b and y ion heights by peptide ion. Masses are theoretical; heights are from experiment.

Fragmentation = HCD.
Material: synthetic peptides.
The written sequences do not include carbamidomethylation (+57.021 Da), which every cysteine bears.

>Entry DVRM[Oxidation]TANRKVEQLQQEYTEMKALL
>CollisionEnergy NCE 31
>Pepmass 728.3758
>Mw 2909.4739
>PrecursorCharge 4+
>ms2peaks
132.102 100 [y1],
215.103 13 [b2],
245.186 28 [y2],
444.318 26 [y4],
480.738 11 [b8 2+],
519.944 20 [b13 3+],
562.630 57 [b14 3+],
575.359 34 [y5],
605.316 53 [b15 3+],
648.330 73 [b16 3+],
658.841 28 [b11 2+],
704.401 32 [y6],
722.870 51 [b12 2+],
736.367 15 [b18 3+],
779.412 96 [b13 2+],
805.449 57 [y7],
843.441 84 [b14 2+],
889.439 26 [b22 3+],
907.471 40 [b15 2+],
968.512 48 [y8],
971.992 58 [b16 2+],
976.014 91 [y16 2+],
1097.555 22 [y9],
1225.613 17 [y10]
$$$$

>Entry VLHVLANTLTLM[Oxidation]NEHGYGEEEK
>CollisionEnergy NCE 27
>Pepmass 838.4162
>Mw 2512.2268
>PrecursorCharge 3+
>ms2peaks
147.113 13 [y1],
276.155 23 [y2],
350.219 100 [b3],
449.287 47 [b4],
562.371 25 [b5],
633.408 13 [b6],
776.833 20 [y13 2+],
811.347 14 [y7],
940.920 32 [y16 2+],
976.439 49 [y17 2+],
1032.981 100 [y18 2+],
1082.515 66 [y19 2+],
1151.044 11 [y20 2+],
1552.658 10 [y13]
$$$$

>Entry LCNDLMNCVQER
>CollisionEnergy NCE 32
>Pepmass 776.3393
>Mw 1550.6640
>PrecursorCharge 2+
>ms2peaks
175.119 22 [y1],
274.122 52 [b2],
304.162 16 [y2],
388.165 8 [b3],
432.220 29 [y3],
503.192 37 [b4],
531.289 18 [y4],
616.276 4 [b5],
691.319 32 [y5],
719.797 2 [y11 2+],
805.362 83 [y6],
861.359 1 [b7],
936.403 100 [y7],
1049.487 45 [y8],
1164.514 32 [y9],
1278.557 78 [y10],
1438.587 4 [y11]
$$$$

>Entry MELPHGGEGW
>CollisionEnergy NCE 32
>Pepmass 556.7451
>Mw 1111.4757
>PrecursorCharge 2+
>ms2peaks
205.097 31 [y1],
261.090 100 [b2],
262.119 28 [y2],
370.162 1 [y7 2+],
374.174 9 [b3],
426.189 1 [b8 2+],
426.704 3 [y8 2+],
454.700 1 [b9 2+],
471.227 1 [b4],
505.204 7 [y5],
608.286 5 [b5],
642.263 50 [y6],
665.308 3 [b6],
722.329 10 [b7],
739.316 82 [y7],
851.372 13 [b8],
852.400 51 [y8],
908.393 18 [b9],
981.442 25 [y9]
$$$$